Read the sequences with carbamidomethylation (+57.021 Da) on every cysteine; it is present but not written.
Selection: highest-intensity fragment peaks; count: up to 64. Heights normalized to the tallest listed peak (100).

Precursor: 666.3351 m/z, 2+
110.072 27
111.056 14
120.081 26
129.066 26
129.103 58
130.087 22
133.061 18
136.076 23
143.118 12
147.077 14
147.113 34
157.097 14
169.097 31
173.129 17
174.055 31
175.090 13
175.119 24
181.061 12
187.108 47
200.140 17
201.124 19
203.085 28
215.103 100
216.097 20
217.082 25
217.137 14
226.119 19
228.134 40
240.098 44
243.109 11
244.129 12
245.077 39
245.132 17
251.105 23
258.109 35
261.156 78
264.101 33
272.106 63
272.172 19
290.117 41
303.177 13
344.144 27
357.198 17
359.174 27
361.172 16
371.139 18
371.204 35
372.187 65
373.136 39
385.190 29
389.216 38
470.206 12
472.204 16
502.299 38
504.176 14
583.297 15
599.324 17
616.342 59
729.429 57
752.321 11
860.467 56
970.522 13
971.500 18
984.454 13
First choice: VDEQMLNIQNK (99%)
Mods: none
Elemental formula: C55H94N16O20S
Monoisotopic mass: 1330.6551 Da
Error: +0.4 ppm
Cleavage: one end was not made by the enzyme
Stretches of unproven order: V1-D2
Ion assignments:
b(2) 215.103
y(2) 261.156
y(3)-NH3 372.187
y(5) 616.342
y(1)-H2O 129.103
y(6) 729.429
y(7) 860.467
a(2) 187.108
int(DEQ) 373.136
y(3) 389.216
y(4) 502.299
y(3)-H2O 371.204
y(1) 147.113
int(MLN) 359.174
b(3) 344.144
y(1)-NH3 130.087
y(8)-NH3 971.500
b(4) 472.204
int(DEQM) 504.176
y(2)-NH3 244.129

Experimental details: Species in the dataset: Spodoptera frugiperda and Trichoplusia ni. Experimental condition: strain: Sf21; material: cells; extract: tryptic peptides, high pH reversed-phase prefractionated; method: MaxQuant Andromeda peak list, HCD FTMS. Enzyme used for proteolysis: trypsin. Charge deconvolution was applied to those fragments whose charge was readable.